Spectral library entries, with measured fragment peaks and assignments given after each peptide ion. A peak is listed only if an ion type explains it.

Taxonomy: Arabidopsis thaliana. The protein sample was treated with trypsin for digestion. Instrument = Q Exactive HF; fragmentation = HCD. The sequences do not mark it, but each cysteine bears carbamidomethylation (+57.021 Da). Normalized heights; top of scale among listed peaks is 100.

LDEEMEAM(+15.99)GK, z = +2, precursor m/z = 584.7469
102.056; 16% imm E,
104.053; 6% imm M,
129.102; 19% y1-H2O,
147.113; 5% y1,
201.123; 62% a2,
204.135; 20% y2,
217.081; 6% internal-DE-CO,
229.118; 100% b2,
231.097; 7% internal-EE-CO,
241.082; 17% internal-EE-H2O,
245.077; 30% internal-DE,
259.092; 6% internal-EE,
261.089; 16% internal-EM,
287.170; 5% y3-CH4SO,
340.148; 8% b3-H2O,
351.169; 28% y3,
358.160; 19% b3,
358.209; 9% y4-CH4SO,
374.119; 17% internal-DEE,
422.206; 47% y4,
551.251; 41% y5,
682.287; 59% y6,
747.331; 21% y7-CH4SO,
793.323; 5% y7-H2O,
811.330; 29% y7,
876.379; 22% y8-CH4SO,
922.368; 9% y8-H2O,
940.377; 41% y8,
991.403; 15% y9-CH4SO,
1055.396; 38% y9
Est. probability: 99%

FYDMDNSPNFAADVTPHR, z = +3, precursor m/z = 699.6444
120.081; 83% imm F,
136.076; 100% imm Y,
175.120; 20% y1,
251.103; 14% internal-YD-CO,
279.098; 31% internal-YD,
283.144; 37% a2,
311.139; 11% b2,
409.232; 25% y3,
426.167; 14% b3,
510.280; 18% y4,
609.349; 11% y5,
724.374; 18% y6,
795.412; 26% y7,
866.452; 19% y8
Est. probability: 99%

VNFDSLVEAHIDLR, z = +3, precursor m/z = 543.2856
110.072; 6% imm H,
120.081; 21% imm F,
173.129; 8% internal-SL-CO,
175.119; 7% y1,
186.124; 6% a2,
197.092; 22% b2-NH3,
201.124; 10% internal-SL,
214.119; 45% b2,
234.124; 14% internal-NF-CO,
262.119; 10% internal-NF,
263.102; 11% internal-FD,
288.203; 100% y2,
327.191; 5% y5++,
332.125; 9% internal-FDS-H2O,
350.134; 15% internal-FDS,
403.231; 8% y3,
427.229; 6% y7++,
437.215; 5% internal-VEAH,
476.767; 14% y8++,
516.317; 12% y4,
533.309; 7% y9++,
576.822; 14% y10++,
634.336; 10% y11++,
653.372; 23% y5,
707.874; 13% y12++,
724.409; 30% y6,
853.453; 48% y7,
952.518; 35% y8,
1065.605; 6% y9,
1152.641; 8% y10,
1267.656; 8% y11
Est. probability: 99%

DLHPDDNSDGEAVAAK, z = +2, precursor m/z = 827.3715
110.072; 50% imm H,
129.102; 6% y1-H2O,
147.113; 11% y1,
218.149; 12% y2,
235.119; 4% internal-HP,
251.149; 4% internal-LH,
289.186; 17% y3,
348.166; 21% b3-H2O,
366.177; 100% b3,
388.254; 3% y4,
459.294; 4% y5,
633.750; 6% b12++,
644.783; 3% y13++,
645.355; 8% y7,
704.309; 4% y14-H2O++,
713.315; 19% y14++,
1076.488; 2% y11,
1266.485; 7% b12,
1288.566; 69% y13
Est. probability: 99%